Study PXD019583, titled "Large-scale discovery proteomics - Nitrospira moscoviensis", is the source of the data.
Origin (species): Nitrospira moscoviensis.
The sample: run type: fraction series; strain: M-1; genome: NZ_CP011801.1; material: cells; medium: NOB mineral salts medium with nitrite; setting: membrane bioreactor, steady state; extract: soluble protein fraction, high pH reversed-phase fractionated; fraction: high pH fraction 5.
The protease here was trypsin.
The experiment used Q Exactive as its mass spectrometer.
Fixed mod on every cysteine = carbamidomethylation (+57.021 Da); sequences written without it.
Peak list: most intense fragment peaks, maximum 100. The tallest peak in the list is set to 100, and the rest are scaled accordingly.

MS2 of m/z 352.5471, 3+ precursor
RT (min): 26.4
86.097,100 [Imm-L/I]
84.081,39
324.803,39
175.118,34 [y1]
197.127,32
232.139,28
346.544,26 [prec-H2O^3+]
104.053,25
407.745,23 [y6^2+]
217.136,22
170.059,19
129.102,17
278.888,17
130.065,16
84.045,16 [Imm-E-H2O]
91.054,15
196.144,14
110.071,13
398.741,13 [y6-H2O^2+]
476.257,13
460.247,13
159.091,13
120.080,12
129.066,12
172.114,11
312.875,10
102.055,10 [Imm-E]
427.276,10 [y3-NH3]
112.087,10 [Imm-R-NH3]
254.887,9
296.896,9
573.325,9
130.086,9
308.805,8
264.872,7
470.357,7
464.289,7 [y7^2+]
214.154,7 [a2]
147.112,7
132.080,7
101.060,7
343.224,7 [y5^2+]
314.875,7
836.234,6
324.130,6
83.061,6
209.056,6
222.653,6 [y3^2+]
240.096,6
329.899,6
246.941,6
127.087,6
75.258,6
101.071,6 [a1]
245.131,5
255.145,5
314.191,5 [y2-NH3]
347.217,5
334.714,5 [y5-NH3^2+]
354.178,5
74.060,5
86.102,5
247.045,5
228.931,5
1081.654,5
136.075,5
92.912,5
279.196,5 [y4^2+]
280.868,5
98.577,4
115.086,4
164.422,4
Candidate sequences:
1) QIEQILRR	99%
Mods: none
Elemental formula: C45H82N16O13
Theoretical neutral mass: 1054.6247 Da
Precursor mass error: -5.0 ppm
Explained intensity: 33%
Backbone bonds with an ion: 6 of 7